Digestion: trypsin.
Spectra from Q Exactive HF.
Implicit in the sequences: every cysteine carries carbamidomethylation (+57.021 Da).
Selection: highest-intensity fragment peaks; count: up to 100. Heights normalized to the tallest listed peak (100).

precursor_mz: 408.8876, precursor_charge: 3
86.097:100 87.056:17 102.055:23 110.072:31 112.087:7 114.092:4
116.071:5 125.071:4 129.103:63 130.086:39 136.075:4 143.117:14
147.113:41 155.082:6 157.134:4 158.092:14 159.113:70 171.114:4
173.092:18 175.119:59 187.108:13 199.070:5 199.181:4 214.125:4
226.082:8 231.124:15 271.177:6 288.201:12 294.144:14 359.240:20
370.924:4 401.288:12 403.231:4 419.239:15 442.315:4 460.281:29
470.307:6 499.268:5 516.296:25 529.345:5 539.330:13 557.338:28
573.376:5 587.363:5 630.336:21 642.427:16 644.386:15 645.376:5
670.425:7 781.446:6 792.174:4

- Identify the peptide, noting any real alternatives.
  AEDKHGWLLR
Assignment confidence: 99%

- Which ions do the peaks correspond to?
  86.097 is imm L/I | 102.055 is imm E | 110.072 is imm H | 112.087 is imm R-NH3 | 158.092 is y1-NH3+ | 173.092 is a2+ | 175.119 is y1+ | 271.177 is y2-NH3+ | 288.201 is y2+ | 401.288 is y3+ | 587.363 is y4+ | 644.386 is y5+ | 781.446 is y6+

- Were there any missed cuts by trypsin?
  1 (after K4).